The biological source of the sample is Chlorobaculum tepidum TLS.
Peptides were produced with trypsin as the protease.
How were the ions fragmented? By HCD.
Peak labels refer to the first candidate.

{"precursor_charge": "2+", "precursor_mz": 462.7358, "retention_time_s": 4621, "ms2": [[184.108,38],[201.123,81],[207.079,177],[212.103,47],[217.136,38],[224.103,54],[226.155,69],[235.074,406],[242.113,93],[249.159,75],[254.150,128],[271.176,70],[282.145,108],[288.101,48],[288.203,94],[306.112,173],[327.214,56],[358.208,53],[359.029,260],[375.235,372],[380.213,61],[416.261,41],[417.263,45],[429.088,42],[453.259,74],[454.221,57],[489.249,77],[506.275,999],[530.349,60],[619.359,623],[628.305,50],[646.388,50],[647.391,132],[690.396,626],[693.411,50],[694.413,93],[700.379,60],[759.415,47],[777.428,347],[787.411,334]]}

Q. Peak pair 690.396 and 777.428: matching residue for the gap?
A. The gap is 87.032, which matches serine (S), residue mass 87.032.

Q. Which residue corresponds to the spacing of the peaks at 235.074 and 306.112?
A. Difference 71.038, in line with alanine (A) (residue mass 71.037).

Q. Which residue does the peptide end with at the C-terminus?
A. Arginine, symbol R.

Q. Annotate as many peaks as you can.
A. [(288.203, "y2"), (375.235, "y3"), (506.275, "y4"), (619.359, "y5"), (690.396, "y6"), (777.428, "y7"), (235.074, "b2"), (306.112, "b3"), (271.176, "y2-NH3"), (358.208, "y3-NH3"), (489.249, "y4-NH3"), (759.415, "y7-H2O"), (380.213, "y7-H2O 2+"), (242.113, "b3-CH4SO"), (288.101, "b3-H2O"), (207.079, "a2"), (454.221, "prec-NH3 2+"), (201.123, "int(SI)")]

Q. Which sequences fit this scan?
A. M[+15.9949]SAIMSIR
P(correct): 99%
Also possible: none

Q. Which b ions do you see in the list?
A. b2 and b3.

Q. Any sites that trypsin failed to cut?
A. No missed sites.

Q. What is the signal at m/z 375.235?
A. The ion y3 gives the peak at m/z 375.235; it corresponds to the last 3 residues (SIR), charge 1+.

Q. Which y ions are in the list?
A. y2, y3, y4, y5, y6 and y7.